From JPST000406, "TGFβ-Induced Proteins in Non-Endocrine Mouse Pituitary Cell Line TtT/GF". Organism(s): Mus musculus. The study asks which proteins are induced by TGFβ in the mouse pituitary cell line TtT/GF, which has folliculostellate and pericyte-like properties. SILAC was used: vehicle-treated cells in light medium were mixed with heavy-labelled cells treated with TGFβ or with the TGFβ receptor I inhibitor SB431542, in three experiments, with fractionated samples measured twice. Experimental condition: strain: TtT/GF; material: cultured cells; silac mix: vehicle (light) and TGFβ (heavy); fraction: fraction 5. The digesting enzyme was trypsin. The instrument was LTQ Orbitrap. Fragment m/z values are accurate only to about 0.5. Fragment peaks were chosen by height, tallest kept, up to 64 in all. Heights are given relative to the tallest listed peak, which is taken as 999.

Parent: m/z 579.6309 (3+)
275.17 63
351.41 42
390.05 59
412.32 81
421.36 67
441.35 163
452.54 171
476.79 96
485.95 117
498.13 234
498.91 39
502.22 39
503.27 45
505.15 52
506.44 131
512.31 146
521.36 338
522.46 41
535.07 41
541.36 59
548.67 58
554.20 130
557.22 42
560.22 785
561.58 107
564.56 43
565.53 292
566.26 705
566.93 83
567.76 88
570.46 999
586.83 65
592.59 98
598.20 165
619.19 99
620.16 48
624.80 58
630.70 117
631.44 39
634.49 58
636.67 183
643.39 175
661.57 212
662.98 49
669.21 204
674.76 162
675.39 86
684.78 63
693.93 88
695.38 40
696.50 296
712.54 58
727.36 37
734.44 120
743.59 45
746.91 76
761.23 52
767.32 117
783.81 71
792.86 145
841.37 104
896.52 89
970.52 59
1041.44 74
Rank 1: MAAPWWRAAFFGIGR
Match probability: 0.85
Modified residues: none; Chemical formula: C84H117N23O16S; Bonds covered: 5 of 14; Organism: Mus musculus; Neutral mass: 1735.871 Da; Stretches of unproven order: M1-W5, R7-A8, F11-R15
Peak annotations: 275.17 = y5(2+), 441.35 = b7-H2O(2+), 476.79 = b8-H2O(2+), 485.95 = b8(2+), 498.13 = y9(2+), 512.31 = b9-H2O(2+) or y13(3+), 521.36 = b9(2+), 557.22 = b5, 696.50 = y6, 767.32 = y7, 970.52 = b8, 1041.44 = b9